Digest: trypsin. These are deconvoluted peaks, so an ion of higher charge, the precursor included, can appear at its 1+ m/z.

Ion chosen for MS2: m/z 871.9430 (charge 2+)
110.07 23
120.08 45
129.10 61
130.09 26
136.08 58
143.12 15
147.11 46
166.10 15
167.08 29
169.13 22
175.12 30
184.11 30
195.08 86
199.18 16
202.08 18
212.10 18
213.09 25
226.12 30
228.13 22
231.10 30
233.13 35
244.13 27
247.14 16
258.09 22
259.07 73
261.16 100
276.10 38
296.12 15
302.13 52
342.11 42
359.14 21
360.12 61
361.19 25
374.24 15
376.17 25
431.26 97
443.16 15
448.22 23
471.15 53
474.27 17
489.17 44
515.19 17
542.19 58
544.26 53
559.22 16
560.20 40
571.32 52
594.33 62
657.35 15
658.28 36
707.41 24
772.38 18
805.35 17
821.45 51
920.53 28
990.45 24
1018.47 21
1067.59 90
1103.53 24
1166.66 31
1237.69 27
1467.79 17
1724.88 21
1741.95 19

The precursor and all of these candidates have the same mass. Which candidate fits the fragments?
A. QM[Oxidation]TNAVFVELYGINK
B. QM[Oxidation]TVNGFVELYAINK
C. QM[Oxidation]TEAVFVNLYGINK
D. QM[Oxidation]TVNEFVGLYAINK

C, that is, QM[Oxidation]TEAVFVNLYGINK. Matched b and y ions by option: 8 for A, 5 for B, 13 for C and 5 for D.

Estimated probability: 0.99
Peak labels: y2 (261.16), y4 (431.26), y9 (1067.59), b2-NH3 (259.07), y5 (594.33), y1-H2O (129.10), b3-NH3 (360.12), Y immonium (136.08), internal TEA (302.13), y7 (821.45), y1 (147.11), F immonium (120.08), b4-NH3 (489.17), b5-NH3 (560.20), b2 (276.10), y10 (1166.66), internal TE (231.10), y8 (920.53), y2-NH3 (244.13), y11 (1237.69), y1-NH3 (130.09), internal TE-H2O (213.09), internal FVN (361.19), y6 (707.41), internal NLYG (448.22), b2-H2O (258.09), internal NL (228.13), b9-H2O (1018.47), b3-H2O (359.14), b2-CH4SO (212.10), b7-H2O (805.35), y13 (1467.79), internal FVNL (474.27), internal VF (247.14), b5-H2O (559.22), y3 (374.24)